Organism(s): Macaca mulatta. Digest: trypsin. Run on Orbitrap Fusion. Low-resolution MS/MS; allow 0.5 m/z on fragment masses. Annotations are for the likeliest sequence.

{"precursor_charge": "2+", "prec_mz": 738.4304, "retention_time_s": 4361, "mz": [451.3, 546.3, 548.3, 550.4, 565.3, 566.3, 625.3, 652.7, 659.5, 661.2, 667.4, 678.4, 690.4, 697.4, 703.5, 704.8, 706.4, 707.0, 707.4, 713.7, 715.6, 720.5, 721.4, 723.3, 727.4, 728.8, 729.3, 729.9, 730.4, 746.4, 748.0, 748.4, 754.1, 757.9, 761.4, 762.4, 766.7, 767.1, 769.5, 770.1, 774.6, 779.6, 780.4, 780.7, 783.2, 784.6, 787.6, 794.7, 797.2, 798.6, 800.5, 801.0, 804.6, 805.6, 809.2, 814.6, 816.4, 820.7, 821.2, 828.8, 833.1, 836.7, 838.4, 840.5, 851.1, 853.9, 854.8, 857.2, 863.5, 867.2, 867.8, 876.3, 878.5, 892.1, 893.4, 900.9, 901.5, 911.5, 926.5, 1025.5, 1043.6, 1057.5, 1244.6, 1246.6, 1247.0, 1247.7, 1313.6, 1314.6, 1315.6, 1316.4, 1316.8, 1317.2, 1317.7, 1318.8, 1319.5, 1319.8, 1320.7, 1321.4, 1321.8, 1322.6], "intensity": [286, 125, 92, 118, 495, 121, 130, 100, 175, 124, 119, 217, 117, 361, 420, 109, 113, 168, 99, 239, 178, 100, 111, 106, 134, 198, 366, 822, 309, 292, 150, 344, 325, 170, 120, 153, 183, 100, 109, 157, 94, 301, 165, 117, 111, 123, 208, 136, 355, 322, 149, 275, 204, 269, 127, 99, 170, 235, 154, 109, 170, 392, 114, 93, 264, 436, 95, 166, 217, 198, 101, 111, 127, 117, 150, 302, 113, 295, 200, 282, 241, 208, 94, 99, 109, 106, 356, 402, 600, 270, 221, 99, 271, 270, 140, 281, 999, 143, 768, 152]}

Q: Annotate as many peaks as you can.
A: 451.3 -> y1, 565.3 -> y2, 678.4 -> y3, 779.6 -> y4, 926.5 -> y5, 550.4 -> b2, 697.4 -> b3, 911.5 -> b5, 1025.5 -> b6, 548.3 -> y2-NH3, 729.3 -> prec-H2O++, 566.3 -> y2 isotope

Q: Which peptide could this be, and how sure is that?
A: [TMTpro]-NMFTINK[TMTpro]
P(correct): 99%